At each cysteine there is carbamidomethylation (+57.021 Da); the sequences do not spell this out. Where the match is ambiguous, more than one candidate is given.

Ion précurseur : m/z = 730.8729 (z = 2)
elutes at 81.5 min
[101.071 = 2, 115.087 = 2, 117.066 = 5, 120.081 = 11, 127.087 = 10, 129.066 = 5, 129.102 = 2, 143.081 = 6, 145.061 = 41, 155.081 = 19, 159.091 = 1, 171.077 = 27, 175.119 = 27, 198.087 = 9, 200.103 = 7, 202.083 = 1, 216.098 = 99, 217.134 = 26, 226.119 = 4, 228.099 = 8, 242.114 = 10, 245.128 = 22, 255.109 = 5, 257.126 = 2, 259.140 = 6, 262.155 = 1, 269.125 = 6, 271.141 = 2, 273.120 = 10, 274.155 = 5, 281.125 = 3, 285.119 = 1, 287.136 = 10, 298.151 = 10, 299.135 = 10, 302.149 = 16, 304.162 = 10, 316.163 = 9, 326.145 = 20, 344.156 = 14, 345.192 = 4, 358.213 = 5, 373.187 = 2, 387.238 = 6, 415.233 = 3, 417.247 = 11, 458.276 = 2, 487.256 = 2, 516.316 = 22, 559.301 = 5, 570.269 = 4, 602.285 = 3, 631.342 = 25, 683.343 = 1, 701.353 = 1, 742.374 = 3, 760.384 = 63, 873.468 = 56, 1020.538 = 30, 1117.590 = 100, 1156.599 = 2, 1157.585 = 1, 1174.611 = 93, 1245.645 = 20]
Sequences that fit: {"SGAAGPFLEDVLER": "99%"}
Modifications: none | Precursor error: +0.4 ppm | Bonds covered: 12 of 13 | Precursor neutral mass: 1459.731 Da
What each peak is: int(GA-CO) (101.071) | int(AA-CO) (115.087) | a2+ (117.066) | Imm-F (120.081) | int(GP-CO) (127.087) | int(GA) (129.066) | int(AA) (143.081) | b2+ (145.061) | int(GP) (155.081) | y1+ (175.119) | b3-H2O+ (198.087) | int(GAA) (200.103) | b3+ (216.098) | int(PF-CO) (217.134) | int(AGP) (226.119) | int(PF) (245.128) | int(GAAG) (257.126) | a4+ (259.140) | b4-H2O+ (269.125) | b4+ (287.136) | int(GPF) (302.149) | y2+ (304.162) | a5+ (316.163) | b5-H2O+ (326.145) | b5+ (344.156) | int(PFL) (358.213) | int(AGPF) (373.187) | int(GPFL) (415.233) | y3+ (417.247) | int(PFLE) (487.256) | y4+ (516.316) | y9++ (559.301) | b7-H2O+ (570.269) | int(PFLED) (602.285) | y5+ (631.342) | int(PFLEDV) (701.353) | y6-H2O+ (742.374) | y6+ (760.384) | y7+ (873.468) | y8+ (1020.538) | y9+ (1117.590) | y10-H2O+ (1156.599) | b12+ (1157.585) | y10+ (1174.611) | y11+ (1245.645)

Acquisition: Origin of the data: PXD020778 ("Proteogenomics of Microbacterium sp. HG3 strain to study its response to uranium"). Taxon: Microbacterium sp. Experimental condition: strain: HG3. The peptides result from digestion with trypsin. Analysis was carried out on Q Exactive HF.